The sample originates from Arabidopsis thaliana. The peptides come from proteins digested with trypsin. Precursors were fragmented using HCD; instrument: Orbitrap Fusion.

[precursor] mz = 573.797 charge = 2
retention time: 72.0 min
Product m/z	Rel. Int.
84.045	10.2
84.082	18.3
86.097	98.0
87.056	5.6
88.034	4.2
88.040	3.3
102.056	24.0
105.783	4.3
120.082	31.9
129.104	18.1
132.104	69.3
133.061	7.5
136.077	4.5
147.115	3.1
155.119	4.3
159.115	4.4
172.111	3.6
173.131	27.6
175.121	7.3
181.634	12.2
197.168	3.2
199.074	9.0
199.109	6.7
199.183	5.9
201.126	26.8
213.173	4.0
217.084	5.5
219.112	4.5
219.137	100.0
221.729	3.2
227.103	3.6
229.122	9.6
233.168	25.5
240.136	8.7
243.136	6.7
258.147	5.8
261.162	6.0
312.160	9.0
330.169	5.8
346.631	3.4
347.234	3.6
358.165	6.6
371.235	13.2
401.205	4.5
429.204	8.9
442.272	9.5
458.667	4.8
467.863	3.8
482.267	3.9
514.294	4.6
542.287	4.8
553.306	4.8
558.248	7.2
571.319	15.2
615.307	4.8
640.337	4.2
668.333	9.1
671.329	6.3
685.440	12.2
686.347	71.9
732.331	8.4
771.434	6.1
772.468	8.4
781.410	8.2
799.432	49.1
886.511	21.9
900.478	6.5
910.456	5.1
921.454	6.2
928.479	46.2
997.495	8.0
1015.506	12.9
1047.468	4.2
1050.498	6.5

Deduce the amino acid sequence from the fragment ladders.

The neutral mass is 1145.579 Da for the 2+ precursor at m/z 573.797.

In the b series, reading runs from the N-terminus and begins at a proton (1.007):
b2 258.147: +257.140 = a gap that fits E + K, or R + T (order open)
b3 371.235: +113.088 = L/I
b4 442.272: +71.037 = A
b5 571.319: +129.047 = E
b6 686.347: +115.028 = D
b7 799.432: +113.085 = L/I
b8 928.479: +129.047 = E
b9 1015.506: +87.027 = S
Remainder from the last b ion to MH+ minus water: 113.07 = L/I

Reading, N- to C-terminus: (257.140 Da)LAEDLESL (unresolved stretches are given as masses). L is written for L/I.

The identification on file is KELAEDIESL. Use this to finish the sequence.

- KE: calculated 257.138, observed 257.140
The peptide's calculated mass is 1145.582 Da.

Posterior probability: 0.99
Peaks accounted for:
E-18 immonium: 84.045
K-17 immonium: 84.082
L/I immonium: 86.097
D immonium: 88.040
E immonium: 102.056
y(1): 132.104
int ES-18: 199.074
y(2)-18: 201.126
int ES: 217.084
y(2): 219.137
int DI: 229.122
b(2)-18: 240.136
int EL: 243.136
b(2): 258.147
y(3)-18: 330.169
int EDI: 358.165
b(3): 371.235
int LAED: 429.204
b(4): 442.272
b(5)-18: 553.306
b(5): 571.319
b(6)-18: 668.333
b(6): 686.347
a(7): 771.434
b(7): 799.432
a(8): 900.478
b(8)-18: 910.456
b(8): 928.479
b(9)-18: 997.495
b(9): 1015.506